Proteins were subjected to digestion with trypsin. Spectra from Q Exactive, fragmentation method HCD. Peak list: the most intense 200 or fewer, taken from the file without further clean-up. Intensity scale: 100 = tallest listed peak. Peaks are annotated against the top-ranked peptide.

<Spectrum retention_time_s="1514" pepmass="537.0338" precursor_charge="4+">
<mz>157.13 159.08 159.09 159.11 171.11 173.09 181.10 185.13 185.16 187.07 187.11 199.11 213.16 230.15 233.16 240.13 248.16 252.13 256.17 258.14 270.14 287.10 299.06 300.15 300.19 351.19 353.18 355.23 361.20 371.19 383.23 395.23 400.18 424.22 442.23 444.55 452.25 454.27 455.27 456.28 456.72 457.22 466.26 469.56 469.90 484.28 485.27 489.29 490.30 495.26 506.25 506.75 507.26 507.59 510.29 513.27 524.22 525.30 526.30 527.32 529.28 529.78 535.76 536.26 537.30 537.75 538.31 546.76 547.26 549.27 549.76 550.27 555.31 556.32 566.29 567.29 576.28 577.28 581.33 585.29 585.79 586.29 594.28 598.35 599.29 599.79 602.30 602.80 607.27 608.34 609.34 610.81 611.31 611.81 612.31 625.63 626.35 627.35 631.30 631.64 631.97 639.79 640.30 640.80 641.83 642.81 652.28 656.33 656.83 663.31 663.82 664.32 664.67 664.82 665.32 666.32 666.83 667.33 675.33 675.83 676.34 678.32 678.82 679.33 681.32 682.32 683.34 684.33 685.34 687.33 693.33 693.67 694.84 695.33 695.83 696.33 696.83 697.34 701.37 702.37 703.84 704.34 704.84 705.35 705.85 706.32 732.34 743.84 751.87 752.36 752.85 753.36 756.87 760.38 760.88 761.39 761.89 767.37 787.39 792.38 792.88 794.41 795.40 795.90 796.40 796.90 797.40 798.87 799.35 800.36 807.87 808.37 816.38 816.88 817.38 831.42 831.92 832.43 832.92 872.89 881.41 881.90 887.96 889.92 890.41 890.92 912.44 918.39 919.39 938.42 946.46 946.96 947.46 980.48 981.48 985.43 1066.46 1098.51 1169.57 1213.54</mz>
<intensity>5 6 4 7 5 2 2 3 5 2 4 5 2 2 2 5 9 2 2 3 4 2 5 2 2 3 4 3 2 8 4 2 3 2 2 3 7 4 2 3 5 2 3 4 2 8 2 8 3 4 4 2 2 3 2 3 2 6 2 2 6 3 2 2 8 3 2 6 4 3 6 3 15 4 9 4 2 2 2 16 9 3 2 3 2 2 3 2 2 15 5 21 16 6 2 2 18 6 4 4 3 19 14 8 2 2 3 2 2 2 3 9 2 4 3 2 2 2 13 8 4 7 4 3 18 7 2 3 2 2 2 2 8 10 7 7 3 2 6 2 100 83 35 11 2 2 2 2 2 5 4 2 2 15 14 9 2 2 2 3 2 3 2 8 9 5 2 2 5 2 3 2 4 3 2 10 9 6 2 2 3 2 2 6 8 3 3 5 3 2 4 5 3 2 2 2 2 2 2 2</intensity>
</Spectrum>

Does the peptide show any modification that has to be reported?
The answer is no.

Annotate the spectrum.
157.13: internal-AI-CO
159.09: imm(W)
171.11: a2
173.09: internal-TA
181.10: b2-H2O
185.13: internal-AI
187.07: internal-GE
199.11: b2
252.13: internal-PTA-H2O
256.17: internal-AIA
270.14: internal-PTA
300.15: b3
351.19: y5++
353.18: b4-H2O
371.19: b4
383.23: internal-PTAI
454.27: internal-PTAIA
455.27: internal-PTAIA isotope
456.28: a5
466.26: b5-H2O
469.56: y11+++
469.90: y11+++ isotope
484.28: b5
485.27: b5 isotope
489.29: y3
490.30: y3 isotope
525.30: internal-PTAIAA
526.30: internal-PTAIAA isotope
527.32: a6
529.28: y8++
529.78: y8++ isotope
555.31: b6
556.32: b6 isotope
598.35: a7
602.30: y9-NH3++
602.80: y9-NH3++ isotope
608.34: b7-H2O
609.34: b7-H2O isotope
610.81: y9++
611.31: y9++ isotope
611.81: y9++ 2nd isotope
612.31: y9++ 3rd isotope
626.35: b7
627.35: b7 isotope
675.33: y10++
675.83: y10++ isotope
676.34: y10++ 2nd isotope
694.84: y11-H2O++
695.33: y11-NH3++
695.83: y11-NH3++ isotope
696.33: y11-NH3++ 2nd isotope
696.83: y11-NH3++ 3rd isotope
701.37: y5
702.37: y5 isotope
703.84: y11++
704.34: y11++ isotope
704.84: y11++ 2nd isotope
705.35: y11++ 3rd isotope
751.87: y12-NH3++
760.38: y12++
760.88: y12++ isotope
761.39: y12++ 2nd isotope
761.89: y12++ 3rd isotope
787.39: y13-NH3++
795.90: y13++
796.40: y13++ isotope
796.90: y13++ 2nd isotope
797.40: y13++ 3rd isotope
831.42: y14++
831.92: y14++ isotope
832.43: y14++ 2nd isotope
832.92: y14++ 3rd isotope
887.96: y15++

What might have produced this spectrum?
TPTAIAAIGEYAREPDRWK (0.98)
Probably mixed in: ASVLFQHRDDWIDNGFTK (4+, m/z 538.02): b2 159.08, y2 248.16, b3 258.14, y3 395.23, y4 452.25, y5 566.29, y6 681.32, y7 794.41, y8 980.48, b10 1169.57